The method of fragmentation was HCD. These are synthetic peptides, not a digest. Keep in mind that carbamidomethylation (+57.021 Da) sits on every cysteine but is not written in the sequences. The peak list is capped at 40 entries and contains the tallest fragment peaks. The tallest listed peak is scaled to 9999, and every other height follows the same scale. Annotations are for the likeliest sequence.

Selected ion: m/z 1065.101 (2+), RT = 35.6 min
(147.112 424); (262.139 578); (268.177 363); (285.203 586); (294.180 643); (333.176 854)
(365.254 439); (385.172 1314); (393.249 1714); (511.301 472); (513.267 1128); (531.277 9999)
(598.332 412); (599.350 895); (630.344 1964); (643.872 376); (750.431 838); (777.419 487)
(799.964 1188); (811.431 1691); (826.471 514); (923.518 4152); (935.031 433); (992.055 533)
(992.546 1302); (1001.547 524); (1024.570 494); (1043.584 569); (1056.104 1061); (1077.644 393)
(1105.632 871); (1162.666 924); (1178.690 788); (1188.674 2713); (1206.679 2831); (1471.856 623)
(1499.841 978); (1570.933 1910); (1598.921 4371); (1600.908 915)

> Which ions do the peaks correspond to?
  147.11 y1
  262.14 y2
  268.18 b2-NH3
  285.20 b2
  294.18 PPV internal
  333.18 y3
  385.17 PTAD internal
  393.25 PPVV internal
  511.30 b4
  513.27 y5-H2O
  531.28 y5
  598.33 b5
  630.34 y6
  750.43 b14++
  799.96 b15++
  826.47 y8
  923.52 y9
  992.06 b19++
  992.55 b9
  1024.57 y10
  1056.10 precursor-H2O++
  1077.64 a10
  1105.63 b10
  1178.69 a11
  1188.67 b11-H2O
  1206.68 b11
  1471.86 a14
  1499.84 b14
  1570.93 a15
  1598.92 b15
  1600.91 y16-H2O

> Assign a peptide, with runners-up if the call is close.
KRPESPPSILTPPVVPTADK
Conf.: near certain, 99%
Close rivals: none